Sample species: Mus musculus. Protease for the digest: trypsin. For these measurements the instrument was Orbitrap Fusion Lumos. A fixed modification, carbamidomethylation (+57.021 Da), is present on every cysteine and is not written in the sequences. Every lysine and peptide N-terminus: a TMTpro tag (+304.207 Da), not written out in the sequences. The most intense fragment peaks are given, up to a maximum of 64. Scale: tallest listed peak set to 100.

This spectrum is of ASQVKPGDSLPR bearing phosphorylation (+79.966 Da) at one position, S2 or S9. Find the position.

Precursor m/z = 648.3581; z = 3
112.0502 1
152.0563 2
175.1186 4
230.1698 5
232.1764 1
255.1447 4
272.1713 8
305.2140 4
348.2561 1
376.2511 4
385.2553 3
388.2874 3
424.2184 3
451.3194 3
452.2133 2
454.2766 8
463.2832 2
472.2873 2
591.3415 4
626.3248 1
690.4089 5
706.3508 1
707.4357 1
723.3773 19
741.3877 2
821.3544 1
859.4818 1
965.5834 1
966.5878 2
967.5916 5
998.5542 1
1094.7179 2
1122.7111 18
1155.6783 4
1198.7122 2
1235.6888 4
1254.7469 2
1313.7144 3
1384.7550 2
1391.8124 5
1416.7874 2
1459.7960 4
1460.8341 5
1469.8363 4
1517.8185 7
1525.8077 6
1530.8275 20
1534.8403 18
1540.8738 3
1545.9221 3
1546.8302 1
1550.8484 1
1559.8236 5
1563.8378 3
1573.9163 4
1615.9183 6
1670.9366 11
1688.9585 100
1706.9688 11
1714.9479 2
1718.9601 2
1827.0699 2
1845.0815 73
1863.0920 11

Looking at b4 at 690.4089, b5 at 1122.7111 and b8 at 1391.8124, the match is with S9, not with S2. The modification is on S9: ASQVKPGDS[Phospho]LPR.

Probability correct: 99%
Explained peaks:
175.1186 y1
255.1447 y2-NH3
272.1713 y2
305.2140 tag ion
348.2561 a1
376.2511 b1
385.2553 y3
454.2766 y4-H3PO4
463.2832 b2
591.3415 b3
626.3248 y6-H3PO4
690.4089 b4
723.3773 y7-H3PO4
821.3544 y7
1094.7179 a5
1122.7111 b5
1155.6783 y8-H3PO4
1254.7469 y9-H3PO4
1391.8124 b8
1460.8341 b9-H3PO4
1469.8363 y11-H3PO4
1573.9163 b10-H3PO4